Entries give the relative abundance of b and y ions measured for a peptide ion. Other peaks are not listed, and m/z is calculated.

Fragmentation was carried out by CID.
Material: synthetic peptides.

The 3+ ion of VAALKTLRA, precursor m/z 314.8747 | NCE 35
(242.150 1)[b3]  (242.168 1)[b5 2+]  (349.234 1)[b7 2+]
(386.756 999)[y7 2+]  (422.274 866)[y8 2+]  (427.285 26)[b8 2+]
(460.288 250)[y4]  (483.329 24)[b5]  (584.377 1)[b6]
(588.383 52)[y5]  (701.467 2)[y6]  (772.504 1)[y7]

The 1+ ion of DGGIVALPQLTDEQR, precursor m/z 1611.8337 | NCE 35
(513.267 1)[b6]  (547.247 5)[y4]  (626.351 3)[b7]
(648.295 6)[y5]  (761.379 6)[y6]  (851.462 1)[b9]
(889.437 2)[y7]  (964.546 1)[b10]  (986.490 44)[y8]
(1065.594 1)[b11]  (1099.574 21)[y9]  (1170.611 22)[y10]
(1180.621 2)[b12]  (1269.680 17)[y11]  (1309.663 1)[b13]
(1382.764 9)[y12]  (1437.722 2)[b14]  (1439.785 41)[y13]
(1496.807 999)[y14]

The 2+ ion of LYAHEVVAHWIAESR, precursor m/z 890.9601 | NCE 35
(262.151 103)[y2]  (277.155 16)[b2]  (348.192 49)[b3]
(391.194 39)[y3]  (442.237 7)[b8 2+]  (449.730 10)[y7 2+]
(462.231 188)[y4]  (485.249 172)[y8 2+]  (485.251 172)[b4]
(534.783 27)[y9 2+]  (575.315 207)[y5]  (584.317 35)[y10 2+]
(603.806 52)[b10 2+]  (614.293 418)[b5]  (660.348 16)[b11 2+]
(713.362 556)[b6]  (717.368 760)[y12 2+]  (752.886 682)[y13 2+]
(760.388 83)[b13 2+]  (761.394 533)[y6]  (803.904 68)[b14 2+]
(812.430 556)[b7]  (834.418 207)[y14 2+]  (883.467 541)[b8]
(898.453 469)[y7]  (969.490 935)[y8]  (1020.526 296)[b9]
(1068.558 999)[y9]  (1167.627 801)[y10]  (1206.605 181)[b10]
(1296.670 453)[y11]  (1319.690 214)[b11]  (1390.727 75)[b12]
(1433.728 75)[y12]  (1504.766 37)[y13]  (1519.769 219)[b13]
(1606.801 29)[b14]  (1667.829 2)[y14]

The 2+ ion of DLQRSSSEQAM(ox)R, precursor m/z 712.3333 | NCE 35
(229.118 8)[b2]  (322.154 5)[y2]  (357.177 8)[b3]
(393.191 9)[y3]  (452.212 3)[b8 2+]  (513.278 58)[b4]
(516.241 7)[b9 2+]  (521.250 115)[y4]  (534.249 17)[y9 2+]
(551.760 23)[b10 2+]  (598.278 32)[y10 2+]  (600.310 23)[b5]
(625.278 9)[b11 2+]  (650.293 48)[y5]  (654.820 999)[y11 2+]
(687.342 23)[b6]  (737.325 15)[y6]  (774.374 21)[b7]
(824.357 31)[y7]  (903.417 213)[b8]  (911.389 86)[y8]
(1031.475 43)[b9]  (1067.490 1)[y9]  (1102.512 62)[b10]
(1249.548 40)[b11]

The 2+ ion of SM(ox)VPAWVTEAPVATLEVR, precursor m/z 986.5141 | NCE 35
(274.187 5)[y2]  (334.143 47)[b3]  (403.230 61)[y3]
(431.196 10)[b4]  (478.282 3)[y9 2+]  (502.233 48)[b5]
(516.314 55)[y4]  (593.327 9)[y11 2+]  (617.362 119)[y5]
(688.312 264)[b6]  (688.399 264)[y6]  (735.901 31)[y13 2+]
(771.420 18)[y14 2+]  (787.381 385)[b7]  (787.467 385)[y7]
(819.946 999)[y15 2+]  (869.480 134)[y16 2+]  (884.520 817)[y8]
(888.428 108)[b8]  (955.557 556)[y9]  (1017.471 192)[b9]
(1084.600 216)[y10]  (1088.508 418)[b10]  (1185.561 717)[b11]
(1185.647 717)[y11]  (1284.629 496)[b12]  (1284.716 496)[y12]
(1355.666 81)[b13]  (1456.714 33)[b14]  (1470.795 167)[y13]
(1541.832 20)[y14]  (1569.798 28)[b15]  (1638.885 301)[y15]
(1698.841 43)[b16]  (1737.953 14)[y16]  (1797.909 19)[b17]

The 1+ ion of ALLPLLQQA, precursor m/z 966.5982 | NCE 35
(298.213 4)[b3]  (346.172 27)[y3]  (395.265 30)[b4]
(459.256 40)[y4]  (508.349 105)[b5]  (572.340 3)[y5]
(621.433 263)[b6]  (669.393 999)[y6]  (749.492 288)[b7]
(782.477 237)[y7]  (877.551 463)[b8]  (895.561 3)[y8]

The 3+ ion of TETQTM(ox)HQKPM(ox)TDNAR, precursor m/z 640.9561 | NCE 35
(231.098 118)[b2]  (246.156 2)[y2]  (332.145 28)[b3]
(360.199 143)[y3]  (362.158 6)[y6 2+]  (410.685 222)[y7 2+]
(460.204 28)[b4]  (474.732 224)[y8 2+]  (475.226 224)[y4]
(487.206 2)[b8 2+]  (538.761 93)[y9 2+]  (551.253 112)[b9 2+]
(561.251 30)[b5]  (576.274 68)[y5]  (599.780 49)[b10 2+]
(607.291 566)[y10 2+]  (673.297 18)[b11 2+]  (680.808 212)[y11 2+]
(708.287 23)[b6]  (723.309 39)[y6]  (731.332 464)[y12 2+]
(781.335 204)[b13 2+]  (795.362 180)[y13 2+]  (820.362 448)[y7]
(838.356 31)[b14 2+]  (845.885 999)[y14 2+]  (910.407 13)[y15 2+]
(948.457 27)[y8]  (973.404 85)[b8]  (1101.499 94)[b9]

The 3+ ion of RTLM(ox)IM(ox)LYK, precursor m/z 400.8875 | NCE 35
(147.113 428)[y1]  (186.124 69)[b3 2+]  (212.134 58)[y3 2+]
(258.156 124)[b2]  (259.641 773)[b4 2+]  (285.651 158)[y4 2+]
(310.176 407)[y2]  (316.183 245)[b5 2+]  (342.193 483)[y5 2+]
(371.240 924)[b3]  (389.701 999)[b6 2+]  (415.711 208)[y6 2+]
(423.260 584)[y3]  (446.243 615)[b7 2+]  (472.253 236)[y7 2+]
(518.276 746)[b4]  (527.775 676)[b8 2+]  (570.296 617)[y4]
(631.360 258)[b5]  (683.380 497)[y5]  (778.395 89)[b6]
(830.415 32)[y6]  (891.479 62)[b7]  (943.499 7)[y7]

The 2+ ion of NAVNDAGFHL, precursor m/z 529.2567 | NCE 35
(186.087 146)[b2]  (269.161 62)[y2]  (272.648 1)[y5 2+]
(285.156 437)[b3]  (330.161 2)[y6 2+]  (387.182 9)[y7 2+]
(399.199 38)[b4]  (416.229 50)[y3]  (436.717 94)[y8 2+]
(463.709 145)[b9 2+]  (472.235 57)[y9 2+]  (473.251 228)[y4]
(514.226 51)[b5]  (544.288 139)[y5]  (585.263 29)[b6]
(642.284 19)[b7]  (659.315 137)[y6]  (773.358 999)[y7]
(789.353 18)[b8]  (872.426 579)[y8]  (926.411 24)[b9]
(943.463 11)[y9]

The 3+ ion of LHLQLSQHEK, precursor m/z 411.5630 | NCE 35
(126.079 1)[b2 2+]  (147.113 16)[y1]  (207.111 14)[y3 2+]
(246.650 8)[b4 2+]  (251.150 317)[b2]  (271.140 7)[y4 2+]
(276.155 42)[y2]  (303.192 10)[b5 2+]  (314.656 66)[y5 2+]
(346.708 61)[b6 2+]  (364.234 56)[b3]  (371.198 35)[y6 2+]
(413.214 2)[y3]  (435.227 34)[y7 2+]  (479.267 47)[b8 2+]
(491.769 999)[y8 2+]  (492.293 999)[b4]  (541.273 92)[y4]
(543.788 115)[b9 2+]  (560.299 374)[y9 2+]  (605.377 72)[b5]
(628.305 148)[y5]  (692.409 7)[b6]  (741.389 118)[y6]
(820.468 13)[b7]  (869.448 8)[y7]  (957.526 1)[b8]
(982.532 3)[y8]

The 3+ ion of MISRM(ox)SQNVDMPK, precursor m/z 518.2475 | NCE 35
(147.113 2)[y1]  (188.107 1)[y3 2+]  (244.166 22)[y2]
(245.132 65)[b2]  (295.154 2)[y5 2+]  (318.154 8)[b5 2+]
(332.164 5)[b3]  (352.176 9)[y6 2+]  (361.670 14)[b6 2+]
(375.206 34)[y3]  (425.699 46)[b7 2+]  (459.721 9)[y8 2+]
(482.721 47)[b8 2+]  (488.265 13)[b4]  (490.233 102)[y4]
(532.255 31)[b9 2+]  (533.239 12)[y9 2+]  (589.301 71)[y5]
(589.768 71)[b10 2+]  (611.289 21)[y10 2+]  (635.300 10)[b5]
(654.805 999)[y11 2+]  (655.289 999)[b11 2+]  (703.344 116)[y6]
(711.347 257)[y12 2+]  (722.332 10)[b6]  (831.403 14)[y7]
(850.391 12)[b7]  (918.435 3)[y8]  (964.434 3)[b8]
(1065.470 5)[y9]  (1178.529 1)[b10]  (1309.570 1)[b11]

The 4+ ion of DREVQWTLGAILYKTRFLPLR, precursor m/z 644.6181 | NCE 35
(201.093 9)[b3 2+]  (267.841 3)[y6 3+]  (272.135 7)[b2]
(288.203 11)[y2]  (301.524 3)[y7 3+]  (314.656 10)[b5 2+]
(323.208 2)[y5 2+]  (344.222 5)[y8 3+]  (385.256 23)[y3]
(398.577 9)[y9 3+]  (401.178 14)[b3]  (401.258 14)[y6 2+]
(407.696 15)[b6 2+]  (436.271 22)[y10 3+]  (451.782 55)[y7 2+]
(458.220 34)[b7 2+]  (497.645 43)[y12 3+]  (498.340 11)[y4]
(500.246 42)[b4]  (514.762 16)[b8 2+]  (515.830 37)[y8 2+]
(516.652 77)[y13 3+]  (543.272 41)[b9 2+]  (554.347 153)[y14 3+]
(558.638 14)[b14 3+]  (588.029 121)[y15 3+]  (592.321 20)[b15 3+]
(597.361 126)[y9 2+]  (628.305 131)[b5]  (635.333 33)[b11 2+]
(644.355 1)[b16 3+]  (645.408 3)[y5]  (650.056 7)[y16 3+]
(653.903 175)[y10 2+]  (692.742 24)[y17 3+]  (693.378 26)[b17 3+]
(710.445 104)[y11 2+]  (725.765 17)[y18 3+]  (731.072 41)[b18 3+]
(745.964 101)[y12 2+]  (763.423 31)[b19 3+]  (768.779 50)[y19 3+]
(773.407 30)[b13 2+]  (774.475 999)[y13 2+]  (801.118 33)[b20 3+]
(801.509 33)[y6]  (814.384 65)[b6]  (831.017 453)[y14 2+]
(837.454 9)[b14 2+]  (881.541 145)[y15 2+]  (902.557 7)[y7]
(915.432 77)[b7]  (966.029 7)[b16 2+]  (974.580 41)[y16 2+]
(1028.516 19)[b8]  (1030.652 4)[y8]  (1038.609 2)[y17 2+]
(1039.563 2)[b17 2+]  (1085.537 10)[b9]  (1144.631 1)[b19 2+]
(1156.575 23)[b10]  (1193.715 1)[y9]  (1230.716 1)[y20 2+]
(1269.659 4)[b11]  (1306.799 1)[y10]  (1382.743 1)[b12]
(1545.806 1)[b13]  (1547.942 1)[y13]

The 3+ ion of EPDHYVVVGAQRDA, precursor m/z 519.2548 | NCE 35
(181.095 16)[y3 2+]  (205.082 22)[y2]  (227.103 92)[b2]
(240.098 29)[b4 2+]  (245.124 54)[y4 2+]  (309.154 271)[y6 2+]
(321.630 10)[b5 2+]  (342.130 19)[b3]  (358.688 405)[y7 2+]
(361.183 186)[y3]  (371.164 51)[b6 2+]  (408.222 165)[y8 2+]
(420.698 82)[b7 2+]  (457.756 57)[y9 2+]  (470.232 481)[b8 2+]
(479.188 53)[b4]  (489.242 999)[y4]  (498.743 364)[b9 2+]
(534.261 108)[b10 2+]  (539.288 45)[y10 2+]  (560.279 253)[y5]
(598.291 61)[b11 2+]  (617.300 879)[y6]  (642.252 63)[b5]
(665.331 33)[y12 2+]  (676.341 114)[b12 2+]  (716.369 156)[y7]
(733.855 420)[b13 2+]  (741.320 81)[b6]  (815.437 35)[y8]
(840.389 158)[b7]  (914.505 6)[y9]  (939.457 59)[b8]
(996.479 1)[b9]  (1067.516 1)[b10]

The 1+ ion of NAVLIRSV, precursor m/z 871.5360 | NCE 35
(285.156 434)[b3]  (361.219 60)[y3]  (398.240 401)[b4]
(474.303 65)[y4]  (511.324 185)[b5]  (587.388 96)[y5]
(667.425 999)[b6]  (686.456 73)[y6]  (754.457 316)[b7]
(757.493 95)[y7]